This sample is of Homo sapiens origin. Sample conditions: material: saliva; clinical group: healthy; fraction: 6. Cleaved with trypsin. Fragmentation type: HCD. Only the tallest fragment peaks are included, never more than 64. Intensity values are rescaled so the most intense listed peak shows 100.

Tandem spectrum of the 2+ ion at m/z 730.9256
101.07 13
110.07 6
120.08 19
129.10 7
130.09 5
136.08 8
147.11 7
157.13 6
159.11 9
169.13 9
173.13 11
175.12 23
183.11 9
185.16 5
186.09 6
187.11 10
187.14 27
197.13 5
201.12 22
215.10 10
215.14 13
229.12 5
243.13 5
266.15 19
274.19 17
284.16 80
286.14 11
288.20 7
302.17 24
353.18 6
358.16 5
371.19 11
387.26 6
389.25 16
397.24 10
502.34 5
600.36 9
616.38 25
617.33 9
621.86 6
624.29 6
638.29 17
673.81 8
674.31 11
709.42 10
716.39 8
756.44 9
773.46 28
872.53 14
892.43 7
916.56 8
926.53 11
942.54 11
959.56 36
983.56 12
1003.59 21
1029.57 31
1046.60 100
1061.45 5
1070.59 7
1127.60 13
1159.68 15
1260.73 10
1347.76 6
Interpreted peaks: y1 (175.12) | y2 (288.20) | y3 (389.25) | y4 (502.34) | y5 (616.38) | y6 (773.46) | y7 (872.53) | y8 (959.56) | y9 (1046.60) | y10 (1159.68) | y11 (1260.73) | y12 (1347.76) | b2 (201.12) | b3 (302.17) | y6-NH3 (756.44) | y8-NH3 (942.54) | y9-NH3 (1029.57) | y11-H2O 2+ (621.86) | b2-H2O (183.11) | b3-H2O (284.16) | b4-H2O (397.24) | a2 (173.13) | int. SV-CO (159.11) | int. SV (187.11) | int. TI-CO (187.14) | int. TI-H2O (197.13) | int. TI (215.14)
First choice: ISTISSVR[+0.9840]NLTIR - 99%
Theoretical neutral mass: 1459.8358 Da
Precursor mass error: +0.6 ppm
Intensity explained: 62%
From protein: Desmoplakin (DSP, P15924)
Taxon: Homo sapiens